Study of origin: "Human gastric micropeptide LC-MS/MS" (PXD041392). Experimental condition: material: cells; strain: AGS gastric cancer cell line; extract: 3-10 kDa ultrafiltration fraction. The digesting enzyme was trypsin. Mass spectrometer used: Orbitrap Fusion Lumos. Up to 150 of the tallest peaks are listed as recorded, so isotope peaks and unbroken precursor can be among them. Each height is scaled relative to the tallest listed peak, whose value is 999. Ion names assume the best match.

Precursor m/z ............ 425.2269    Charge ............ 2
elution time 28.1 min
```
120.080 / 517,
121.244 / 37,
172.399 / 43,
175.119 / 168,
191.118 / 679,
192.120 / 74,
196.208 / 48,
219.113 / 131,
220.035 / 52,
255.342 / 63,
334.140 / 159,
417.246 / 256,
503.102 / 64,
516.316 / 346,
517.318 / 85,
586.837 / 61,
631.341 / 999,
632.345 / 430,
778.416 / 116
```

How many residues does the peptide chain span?
The peptide is 7 residues long.

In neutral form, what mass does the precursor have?
Take the m/z, subtract 1.00728, multiply what remains by 2, and you get 848.439 Da.

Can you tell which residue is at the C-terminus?
Arginine, i.e. R.

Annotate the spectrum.
120.08 (imm(F)) | 175.12 (y1) | 191.12 (a2) | 192.12 (a2 13C) | 219.11 (b2) | 334.14 (b3) | 417.25 (y3) | 516.32 (y4) | 517.32 (y4 13C) | 631.34 (y5) | 632.35 (y5 13C) | 778.42 (y6)

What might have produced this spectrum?
AFDVLER
Certainty: confident

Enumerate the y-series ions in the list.
y1, y3, y4, y5 and y6.